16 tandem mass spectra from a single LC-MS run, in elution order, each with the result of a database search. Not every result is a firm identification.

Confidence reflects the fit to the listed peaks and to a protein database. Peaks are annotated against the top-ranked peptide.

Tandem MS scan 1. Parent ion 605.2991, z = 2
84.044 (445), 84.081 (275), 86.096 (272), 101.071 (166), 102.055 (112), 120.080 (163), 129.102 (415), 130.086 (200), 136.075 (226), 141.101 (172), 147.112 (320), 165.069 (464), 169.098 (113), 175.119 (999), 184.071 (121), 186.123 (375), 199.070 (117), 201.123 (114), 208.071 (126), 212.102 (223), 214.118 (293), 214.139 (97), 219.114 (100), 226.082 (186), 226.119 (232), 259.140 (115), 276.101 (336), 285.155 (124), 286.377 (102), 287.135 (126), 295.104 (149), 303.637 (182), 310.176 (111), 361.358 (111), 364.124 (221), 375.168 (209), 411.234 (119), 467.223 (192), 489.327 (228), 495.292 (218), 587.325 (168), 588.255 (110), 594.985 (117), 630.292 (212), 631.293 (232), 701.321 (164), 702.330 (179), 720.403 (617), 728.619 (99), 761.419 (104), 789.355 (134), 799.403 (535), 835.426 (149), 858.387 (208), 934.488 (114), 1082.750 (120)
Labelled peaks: imm Q-NH3 = 84.04, imm K-NH3 = 84.08, imm Q = 101.07, y1-H2O = 129.10, y1-NH3 = 130.09, imm Y = 136.08, y1 = 147.11, b2-CH4SO = 212.10, b2 = 276.10, y2 = 310.18, b3 = 375.17, internal-PQK[+57.0215] = 411.23, y3 = 495.29, y5 = 720.40, y6 = 835.43, y7 = 934.49
Best match: M[+15.9949]QVDPQK[+57.0215]YK
Reliability: probable
Taxon: Homo sapiens; Residues whose order the peaks leave open: M1-Q2, P5-Q6

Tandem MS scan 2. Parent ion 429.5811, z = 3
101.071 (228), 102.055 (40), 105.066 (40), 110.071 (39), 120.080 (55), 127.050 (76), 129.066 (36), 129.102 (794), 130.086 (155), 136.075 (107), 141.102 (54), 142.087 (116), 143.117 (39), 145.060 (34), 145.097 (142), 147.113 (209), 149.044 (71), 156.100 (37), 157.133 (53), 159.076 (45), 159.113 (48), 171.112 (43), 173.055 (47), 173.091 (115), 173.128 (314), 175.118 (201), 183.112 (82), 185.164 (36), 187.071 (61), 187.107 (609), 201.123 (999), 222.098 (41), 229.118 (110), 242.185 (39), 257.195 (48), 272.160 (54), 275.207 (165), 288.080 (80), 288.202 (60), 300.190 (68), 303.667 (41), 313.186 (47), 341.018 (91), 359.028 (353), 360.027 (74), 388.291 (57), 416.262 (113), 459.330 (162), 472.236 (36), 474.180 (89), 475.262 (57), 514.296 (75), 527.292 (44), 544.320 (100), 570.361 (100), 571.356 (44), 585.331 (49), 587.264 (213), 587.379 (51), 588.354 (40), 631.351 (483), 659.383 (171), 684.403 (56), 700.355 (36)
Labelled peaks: imm Q = 101.07, y1-H2O = 129.10, y1-NH3 = 130.09, b2-NH3²⁺ = 142.09, y1 = 147.11, y2-H2O = 257.20, y2 = 275.21, b2 = 300.19, y3 = 388.29, y4 = 459.33, b4 = 472.24, y5-NH3 = 570.36, b5 = 587.26, y5 = 587.38, b6 = 700.36
Best match: LK[+58.0055]GDDLQAIKK
Reliability: favoured

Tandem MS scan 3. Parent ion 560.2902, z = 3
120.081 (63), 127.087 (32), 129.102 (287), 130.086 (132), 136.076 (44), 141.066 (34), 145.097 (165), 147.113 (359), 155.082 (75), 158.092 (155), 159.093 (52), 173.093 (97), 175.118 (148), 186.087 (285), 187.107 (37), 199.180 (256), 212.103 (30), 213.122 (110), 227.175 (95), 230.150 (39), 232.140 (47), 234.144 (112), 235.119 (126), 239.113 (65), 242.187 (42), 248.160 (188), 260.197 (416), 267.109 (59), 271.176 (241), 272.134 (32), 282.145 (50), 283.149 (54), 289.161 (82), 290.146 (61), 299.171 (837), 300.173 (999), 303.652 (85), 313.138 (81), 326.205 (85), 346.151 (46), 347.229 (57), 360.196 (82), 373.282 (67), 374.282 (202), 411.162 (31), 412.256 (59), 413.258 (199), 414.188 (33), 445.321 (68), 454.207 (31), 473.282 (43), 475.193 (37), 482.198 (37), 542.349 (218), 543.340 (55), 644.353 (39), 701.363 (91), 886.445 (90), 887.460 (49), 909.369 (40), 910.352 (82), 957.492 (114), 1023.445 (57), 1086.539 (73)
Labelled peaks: y1-NH3 = 158.09, y1 = 175.12, a2 = 199.18, b2 = 227.18, y3 = 360.20, y4 = 473.28, y6 = 644.35, y7 = 701.36, y10 = 886.45, y11 = 957.49, y12 = 1086.54
Best match: LLEPHEAGGAGGNINAR with an M+3 precursor
Reliability: probable
Taxon: Homo sapiens; Residues whose order the peaks leave open: E3-H5, G8-A10, G12-N13, N15-A16

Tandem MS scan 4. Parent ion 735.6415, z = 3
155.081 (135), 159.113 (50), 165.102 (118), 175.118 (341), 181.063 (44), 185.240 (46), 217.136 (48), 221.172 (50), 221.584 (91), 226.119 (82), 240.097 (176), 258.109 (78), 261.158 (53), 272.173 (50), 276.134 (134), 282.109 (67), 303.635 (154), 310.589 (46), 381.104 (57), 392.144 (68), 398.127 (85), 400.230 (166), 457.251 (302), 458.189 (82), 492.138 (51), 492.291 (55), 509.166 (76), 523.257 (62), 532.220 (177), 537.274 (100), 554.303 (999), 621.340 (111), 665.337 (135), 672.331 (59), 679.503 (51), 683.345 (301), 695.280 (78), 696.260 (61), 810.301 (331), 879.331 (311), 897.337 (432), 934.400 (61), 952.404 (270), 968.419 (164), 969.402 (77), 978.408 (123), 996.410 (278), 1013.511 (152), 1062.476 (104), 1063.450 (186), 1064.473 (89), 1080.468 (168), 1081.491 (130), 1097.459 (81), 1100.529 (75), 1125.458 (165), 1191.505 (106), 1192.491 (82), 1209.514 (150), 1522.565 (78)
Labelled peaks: internal-PG = 155.08, y1 = 175.12, internal-PQ = 226.12, internal-EQ-H2O = 240.10, internal-EQ = 258.11, internal-QD[-18.0106]GD = 398.13, y3 = 400.23, y4 = 457.25, b4 = 532.22, y5-NH3 = 537.27, y5 = 554.30, y6-H2O = 665.34, y6 = 683.35, b5 = 695.28, b6 = 810.30, b7-H2O = 879.33, b7 = 897.34, y9-H2O = 934.40, y9 = 952.40, b8 = 996.41, y10-NH3 = 1063.45, y10 = 1080.47, a9 = 1097.46, b9 = 1125.46, y11-H2O = 1191.51, y11-NH3 = 1192.49, y11 = 1209.51, b13 = 1522.57
Best match: MREDYDSVEQD[-18.0106]GDEPGPQR
Reliability: uncertain
Next best: MREDYDSVEQDGD[-18.0106]EPGPQR (uncertain)
Taxon: Homo sapiens

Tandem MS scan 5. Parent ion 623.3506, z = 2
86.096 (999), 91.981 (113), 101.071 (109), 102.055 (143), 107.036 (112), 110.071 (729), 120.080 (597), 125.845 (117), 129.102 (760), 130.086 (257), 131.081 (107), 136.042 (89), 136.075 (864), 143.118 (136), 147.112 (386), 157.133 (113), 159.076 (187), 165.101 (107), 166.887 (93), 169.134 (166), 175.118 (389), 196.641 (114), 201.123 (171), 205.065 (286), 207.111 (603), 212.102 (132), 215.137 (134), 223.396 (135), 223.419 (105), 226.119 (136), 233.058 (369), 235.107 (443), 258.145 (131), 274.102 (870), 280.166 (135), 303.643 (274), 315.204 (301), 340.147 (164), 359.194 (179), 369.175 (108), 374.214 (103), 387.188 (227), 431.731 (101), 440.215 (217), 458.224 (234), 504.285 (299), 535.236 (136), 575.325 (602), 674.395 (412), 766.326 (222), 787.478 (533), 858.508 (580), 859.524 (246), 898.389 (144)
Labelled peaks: imm L/I = 86.10, y1-H2O = 129.10, y1-NH3 = 130.09, a2 = 131.08, y1 = 147.11, b2 = 159.08, b3 = 274.10, a4 = 359.19, b4-H2O = 369.18, b4 = 387.19, b5-H2O = 440.22, b5 = 458.22, y5 = 504.29, y6 = 575.33, y7 = 674.40, y8 = 787.48, y9 = 858.51
Best match: SADIALVAGGSRK with an M+1 precursor
Reliability: secure
Taxon: Homo sapiens; Residues whose order the peaks leave open: S1-A2, G9-R12

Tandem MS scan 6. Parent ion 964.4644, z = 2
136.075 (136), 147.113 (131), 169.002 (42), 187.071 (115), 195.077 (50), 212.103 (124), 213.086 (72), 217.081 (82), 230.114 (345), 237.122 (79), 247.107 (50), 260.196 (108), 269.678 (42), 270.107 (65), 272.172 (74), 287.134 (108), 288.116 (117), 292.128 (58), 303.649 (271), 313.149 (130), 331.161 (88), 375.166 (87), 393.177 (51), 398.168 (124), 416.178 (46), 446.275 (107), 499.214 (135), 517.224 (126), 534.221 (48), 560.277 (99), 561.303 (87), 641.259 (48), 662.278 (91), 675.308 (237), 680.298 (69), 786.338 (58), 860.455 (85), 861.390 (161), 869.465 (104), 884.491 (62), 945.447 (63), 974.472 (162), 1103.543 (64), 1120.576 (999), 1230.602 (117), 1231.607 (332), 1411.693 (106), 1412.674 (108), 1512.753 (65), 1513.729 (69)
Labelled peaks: imm Y = 136.08, y1 = 147.11, b2 = 187.07, internal-TQ-H2O = 212.10, internal-DT = 217.08, internal-TQ = 230.11, y2 = 260.20, b3-H2O = 270.11, b3 = 288.12, internal-YQ = 292.13, internal-TQT-H2O = 313.15, internal-TQT = 331.16, internal-PYN = 375.17, internal-QTY = 393.18, b4-H2O = 398.17, b4 = 416.18, y3 = 446.28, b5-H2O = 499.21, b5 = 517.22, y4 = 561.30, b6-H2O = 662.28, b11-H2O²⁺ = 675.31, y6 = 860.46, internal-PYNK[+57.0215]DW = 861.39, y8-NH3 = 1103.54, y8 = 1120.58, y9-NH3 = 1231.61, y10 = 1411.69, y11 = 1512.75
Best match: ADTQTYQPYNK[+57.0215]DWIK
Reliability: favoured

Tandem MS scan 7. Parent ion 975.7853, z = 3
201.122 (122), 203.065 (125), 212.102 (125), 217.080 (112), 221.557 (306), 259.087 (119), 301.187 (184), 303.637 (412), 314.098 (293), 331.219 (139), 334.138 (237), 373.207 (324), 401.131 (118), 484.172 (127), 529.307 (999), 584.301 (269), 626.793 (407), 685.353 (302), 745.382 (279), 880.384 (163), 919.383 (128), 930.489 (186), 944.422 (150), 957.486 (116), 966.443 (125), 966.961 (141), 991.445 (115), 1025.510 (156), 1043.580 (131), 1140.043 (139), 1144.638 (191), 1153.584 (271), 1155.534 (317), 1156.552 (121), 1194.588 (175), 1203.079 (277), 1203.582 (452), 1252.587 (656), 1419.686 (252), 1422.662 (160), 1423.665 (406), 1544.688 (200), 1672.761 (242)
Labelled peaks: b2 = 203.07, b3-H2O = 314.10, y3 = 373.21, b4-H2O = 401.13, y5 = 584.30, y12²⁺ = 626.79, y6 = 685.35, y9 = 944.42, y11 = 1155.53, y22²⁺ = 1203.08, y22²⁺ 13C = 1203.58, y12 = 1252.59, b14 = 1544.69, b15 = 1672.76
Best match: DSESTPVDDRISLEQPPNGSDTPNPEK with an M+1 precursor
Reliability: probable
Taxon: Homo sapiens; Residues whose order the peaks leave open: D1-S2, E3-T5, P6-E14, P17-N18, G19-D21, P23-N24, P25-K27

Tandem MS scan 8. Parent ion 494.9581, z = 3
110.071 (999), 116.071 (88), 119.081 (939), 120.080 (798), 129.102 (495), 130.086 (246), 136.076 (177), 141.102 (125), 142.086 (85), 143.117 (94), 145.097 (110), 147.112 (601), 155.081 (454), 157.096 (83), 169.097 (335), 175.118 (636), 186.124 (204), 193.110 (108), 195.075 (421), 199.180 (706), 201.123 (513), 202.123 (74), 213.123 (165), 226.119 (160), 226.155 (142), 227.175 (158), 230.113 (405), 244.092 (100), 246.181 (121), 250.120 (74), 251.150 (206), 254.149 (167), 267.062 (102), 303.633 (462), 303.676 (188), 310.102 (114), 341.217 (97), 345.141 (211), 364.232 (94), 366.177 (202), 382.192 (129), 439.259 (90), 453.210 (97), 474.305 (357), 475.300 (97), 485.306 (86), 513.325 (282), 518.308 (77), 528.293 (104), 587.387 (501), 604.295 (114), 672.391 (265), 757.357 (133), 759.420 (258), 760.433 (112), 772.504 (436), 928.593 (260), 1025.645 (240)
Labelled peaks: y1 = 175.12, b2 = 230.11, internal-PGV = 254.15, b3 = 345.14, y4 = 474.31, y9²⁺ = 513.33, y5 = 587.39, y6 = 772.50, y8 = 928.59, y9 = 1025.65
Best match: TQDLPGVK[+57.0215]LTVVR
Reliability: probable
Taxon: Homo sapiens; Residues whose order the peaks leave open: T1-Q2, G6-V7, T10-V12

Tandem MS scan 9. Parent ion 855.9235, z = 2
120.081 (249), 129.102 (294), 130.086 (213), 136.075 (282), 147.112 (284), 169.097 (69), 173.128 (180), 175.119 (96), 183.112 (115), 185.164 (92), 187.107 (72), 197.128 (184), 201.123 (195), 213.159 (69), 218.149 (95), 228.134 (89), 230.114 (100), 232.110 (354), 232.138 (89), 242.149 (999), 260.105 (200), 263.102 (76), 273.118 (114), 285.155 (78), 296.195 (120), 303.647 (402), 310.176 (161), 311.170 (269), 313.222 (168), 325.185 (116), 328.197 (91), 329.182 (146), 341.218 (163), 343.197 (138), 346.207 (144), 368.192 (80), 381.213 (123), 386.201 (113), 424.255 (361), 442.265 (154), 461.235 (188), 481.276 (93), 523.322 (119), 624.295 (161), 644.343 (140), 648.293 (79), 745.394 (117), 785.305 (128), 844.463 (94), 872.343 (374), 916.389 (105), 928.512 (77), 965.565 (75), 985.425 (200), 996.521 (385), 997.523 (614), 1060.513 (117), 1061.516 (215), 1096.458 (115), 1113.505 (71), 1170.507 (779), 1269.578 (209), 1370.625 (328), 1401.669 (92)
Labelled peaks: no ion series assigned
Best match: no confident match

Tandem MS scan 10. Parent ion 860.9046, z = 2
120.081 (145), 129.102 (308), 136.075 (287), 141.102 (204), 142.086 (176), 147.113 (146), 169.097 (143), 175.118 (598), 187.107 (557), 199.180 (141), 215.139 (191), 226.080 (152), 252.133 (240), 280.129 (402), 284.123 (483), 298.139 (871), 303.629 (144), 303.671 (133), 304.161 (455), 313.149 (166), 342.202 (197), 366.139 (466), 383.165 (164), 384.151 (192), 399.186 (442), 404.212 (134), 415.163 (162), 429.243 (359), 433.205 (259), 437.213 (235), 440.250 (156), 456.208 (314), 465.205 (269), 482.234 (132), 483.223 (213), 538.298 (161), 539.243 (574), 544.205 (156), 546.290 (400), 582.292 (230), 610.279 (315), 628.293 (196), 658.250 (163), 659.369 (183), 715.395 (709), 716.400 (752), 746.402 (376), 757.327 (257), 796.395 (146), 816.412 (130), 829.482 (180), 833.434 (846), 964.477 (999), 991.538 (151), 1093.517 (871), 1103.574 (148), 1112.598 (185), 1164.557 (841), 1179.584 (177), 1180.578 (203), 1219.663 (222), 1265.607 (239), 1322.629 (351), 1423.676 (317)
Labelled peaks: y1 = 175.12, b5-H2O = 539.24, b6-H2O = 610.28, b6 = 628.29, b7 = 757.33, y8 = 964.48, y9 = 1093.52, y10 = 1164.56
Best match: KPEN[+0.9840]SAESNTEETKR
Reliability: outside chance

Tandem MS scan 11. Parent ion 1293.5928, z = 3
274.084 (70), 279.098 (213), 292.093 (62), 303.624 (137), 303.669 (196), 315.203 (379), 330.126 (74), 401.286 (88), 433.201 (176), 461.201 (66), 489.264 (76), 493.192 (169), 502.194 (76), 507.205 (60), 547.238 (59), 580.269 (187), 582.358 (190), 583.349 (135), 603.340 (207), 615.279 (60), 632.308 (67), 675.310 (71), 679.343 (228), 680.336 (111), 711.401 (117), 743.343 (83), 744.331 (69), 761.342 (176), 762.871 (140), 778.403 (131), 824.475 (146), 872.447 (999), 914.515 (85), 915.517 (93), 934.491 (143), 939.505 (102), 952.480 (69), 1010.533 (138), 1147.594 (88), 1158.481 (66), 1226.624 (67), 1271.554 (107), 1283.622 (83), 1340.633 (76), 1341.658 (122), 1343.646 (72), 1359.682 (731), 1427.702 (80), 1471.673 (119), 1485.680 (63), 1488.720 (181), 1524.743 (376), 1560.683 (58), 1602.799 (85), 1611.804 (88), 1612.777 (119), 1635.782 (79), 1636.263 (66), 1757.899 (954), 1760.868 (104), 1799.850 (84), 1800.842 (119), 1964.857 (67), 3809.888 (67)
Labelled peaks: b2 = 279.10, y3 = 315.20, b4 = 493.19, y6 = 582.36, b6-H2O = 675.31, y7 = 711.40, y16²⁺ = 762.87, y8 = 824.48, y9 = 939.51, y10 = 1010.53, y12 = 1226.62, y15 = 1427.70, y29²⁺ = 1485.68, y16 = 1524.74, y17 = 1611.80, y32²⁺ = 1636.26, y19 = 1799.85, y19 13C = 1800.84, b17 = 1964.86
Best match: YDVDLSLTTQ[+0.9840]DTEHDMVISTSPSGGSEADIEGPLPAK with an M+2 precursor
Reliability: probable
Taxon: Homo sapiens; Residues whose order the peaks leave open: Y1-D2, V3-D4, S6-T8, T9-V17, S19-T20, S23-G25, S26-E27, G32-L34, P35-K37

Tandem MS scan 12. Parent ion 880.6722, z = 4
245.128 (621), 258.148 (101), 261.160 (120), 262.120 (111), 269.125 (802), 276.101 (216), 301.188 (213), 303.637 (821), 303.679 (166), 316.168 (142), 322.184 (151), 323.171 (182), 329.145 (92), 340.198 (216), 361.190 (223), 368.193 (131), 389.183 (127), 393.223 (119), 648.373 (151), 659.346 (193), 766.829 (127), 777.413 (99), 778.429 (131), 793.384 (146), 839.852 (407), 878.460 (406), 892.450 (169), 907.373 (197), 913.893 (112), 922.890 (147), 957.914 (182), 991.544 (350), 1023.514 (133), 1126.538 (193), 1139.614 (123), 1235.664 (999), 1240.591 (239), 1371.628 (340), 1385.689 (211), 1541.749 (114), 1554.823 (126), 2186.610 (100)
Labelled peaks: b2 = 262.12, internal-PNG = 269.13, y3 = 301.19, internal-PNGV = 368.19, y6 = 648.37, y12-NH3²⁺ = 659.35, y7 = 777.41, b15-H2O²⁺ = 839.85, y8 = 878.46, b8 = 907.37, b16-NH3²⁺ = 913.89, b17²⁺ = 957.91, y9 = 991.54, y11 = 1235.66
Best match: NFNAGHEHPDQNSFTFAPNGVPFITEALYGPK with an M+3 precursor
Reliability: favoured
Next best: NFNAGHEHPDQNSFTFAPN[+0.9840]GVPFITEALYGPK with an M+2 precursor (outside chance)
Taxon: Homo sapiens

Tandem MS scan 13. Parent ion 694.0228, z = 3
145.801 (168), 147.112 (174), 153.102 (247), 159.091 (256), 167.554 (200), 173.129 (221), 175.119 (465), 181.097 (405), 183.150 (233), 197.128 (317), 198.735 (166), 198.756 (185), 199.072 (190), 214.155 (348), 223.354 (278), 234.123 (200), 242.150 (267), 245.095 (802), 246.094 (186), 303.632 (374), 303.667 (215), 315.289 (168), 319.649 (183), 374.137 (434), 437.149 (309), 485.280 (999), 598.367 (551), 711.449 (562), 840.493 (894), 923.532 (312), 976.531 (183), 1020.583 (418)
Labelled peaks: y1 = 175.12, a2 = 214.16, b2 = 242.15, internal-PM[+15.9949]E = 374.14, internal-C[+57.0215]EF = 437.15, y4 = 485.28, y5 = 598.37, y6 = 711.45, y7 = 840.49, y8-CH4SO = 923.53, y9-CH4SO = 1020.58
Best match: QLC[+57.0215]EFFGIPM[+15.9949]EILPNVR with an M+1 precursor
Reliability: probable
Taxon: Homo sapiens; Residues whose order the peaks leave open: Q1-L2, C3-M10, P14-V16

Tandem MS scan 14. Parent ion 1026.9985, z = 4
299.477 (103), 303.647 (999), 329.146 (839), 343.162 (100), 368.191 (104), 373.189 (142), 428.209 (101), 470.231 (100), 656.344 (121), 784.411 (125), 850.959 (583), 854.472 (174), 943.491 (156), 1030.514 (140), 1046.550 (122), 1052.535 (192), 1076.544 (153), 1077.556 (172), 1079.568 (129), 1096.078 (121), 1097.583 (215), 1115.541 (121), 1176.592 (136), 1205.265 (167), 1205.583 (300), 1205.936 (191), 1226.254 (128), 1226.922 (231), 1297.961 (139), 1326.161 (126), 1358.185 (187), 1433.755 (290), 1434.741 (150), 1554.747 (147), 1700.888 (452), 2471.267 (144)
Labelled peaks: b3 = 329.15, b4 = 428.21, y8 = 784.41, y17²⁺ = 850.96, y26³⁺ = 943.49, y20-NH3²⁺ = 1030.51, y11-NH3 = 1097.58, y33³⁺ = 1226.25, y25²⁺ = 1358.19, y14 = 1433.76, y17 = 1700.89
Best match: NVDVSENEMEEIFHQILQTM[+15.9949]PGIATFSSRPQAVQGGK with an M+1 precursor
Reliability: outside chance
Next best: NVDVSENEM[+15.9949]EEIFHQILQTMPGIATFSSRPQAVQGGK with an M+1 precursor (outside chance)

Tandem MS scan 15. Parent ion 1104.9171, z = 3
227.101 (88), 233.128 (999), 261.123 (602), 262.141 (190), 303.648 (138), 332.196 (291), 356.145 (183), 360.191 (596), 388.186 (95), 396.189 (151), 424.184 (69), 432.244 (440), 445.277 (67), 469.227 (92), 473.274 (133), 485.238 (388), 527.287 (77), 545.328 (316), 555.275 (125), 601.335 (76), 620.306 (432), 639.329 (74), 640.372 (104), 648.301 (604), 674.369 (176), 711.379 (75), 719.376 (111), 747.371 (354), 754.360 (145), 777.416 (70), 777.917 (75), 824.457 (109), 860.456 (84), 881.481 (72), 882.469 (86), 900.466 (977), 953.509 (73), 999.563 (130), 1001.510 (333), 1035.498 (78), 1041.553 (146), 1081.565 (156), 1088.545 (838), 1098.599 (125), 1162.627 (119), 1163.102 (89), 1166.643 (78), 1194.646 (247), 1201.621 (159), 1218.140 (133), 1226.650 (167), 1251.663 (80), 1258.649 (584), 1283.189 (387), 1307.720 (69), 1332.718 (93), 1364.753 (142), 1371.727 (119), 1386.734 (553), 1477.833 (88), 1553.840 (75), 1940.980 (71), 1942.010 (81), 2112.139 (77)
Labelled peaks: no ion series assigned
Best match: unknown

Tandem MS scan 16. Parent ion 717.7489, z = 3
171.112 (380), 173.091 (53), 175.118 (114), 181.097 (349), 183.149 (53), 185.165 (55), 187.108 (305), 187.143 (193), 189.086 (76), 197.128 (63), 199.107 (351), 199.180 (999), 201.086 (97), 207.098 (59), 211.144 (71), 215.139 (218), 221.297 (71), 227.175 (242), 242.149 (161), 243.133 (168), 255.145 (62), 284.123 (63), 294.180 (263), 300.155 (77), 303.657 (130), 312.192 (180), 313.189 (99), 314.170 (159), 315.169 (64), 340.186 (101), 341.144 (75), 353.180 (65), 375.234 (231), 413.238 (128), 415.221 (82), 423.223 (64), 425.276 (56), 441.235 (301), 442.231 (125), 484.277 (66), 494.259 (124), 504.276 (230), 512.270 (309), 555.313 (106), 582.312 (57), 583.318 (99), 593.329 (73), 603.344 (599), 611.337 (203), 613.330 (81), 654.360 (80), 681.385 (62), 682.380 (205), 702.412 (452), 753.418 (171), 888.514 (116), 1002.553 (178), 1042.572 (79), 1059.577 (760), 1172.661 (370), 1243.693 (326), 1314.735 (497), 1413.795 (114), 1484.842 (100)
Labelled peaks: internal-AV = 171.11, internal-EA-CO = 173.09, y1 = 175.12, internal-PT-H2O = 181.10, internal-LP-CO = 183.15, internal-TL-CO = 187.14, internal-TL-H2O = 197.13, internal-PT = 199.11, a2 = 199.18, internal-EA = 201.09, internal-LP = 211.14, internal-TL = 215.14, b2 = 227.18, internal-AVA = 242.15, internal-LE = 243.13, internal-LPT-H2O = 294.18, internal-EAV = 300.16, internal-LPT = 312.19, internal-AVAA = 313.19, internal-LEA = 314.17, y3 = 375.23, internal-LEAV = 413.24, internal-TLEA = 415.22, b4 = 425.28, internal-PTLE = 441.24, y4 = 504.28, internal-PTLEA = 512.27, y5 = 603.34, internal-PTLEAV = 611.34, y6 = 702.41, y7 = 888.51, y8 = 1002.55, y9 = 1059.58, y10 = 1172.66, y11 = 1243.69, y12 = 1314.74, y13 = 1413.80, y14 = 1484.84
Best match: ILPTLEAVAALGNK[+58.0055]VVESLR
Reliability: favoured

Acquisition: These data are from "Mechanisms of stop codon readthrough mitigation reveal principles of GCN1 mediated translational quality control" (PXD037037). Organisms in this study: Caenorhabditis elegans and Homo sapiens. The sample was digested using trypsin. Instrument: Q Exactive HF, HCD.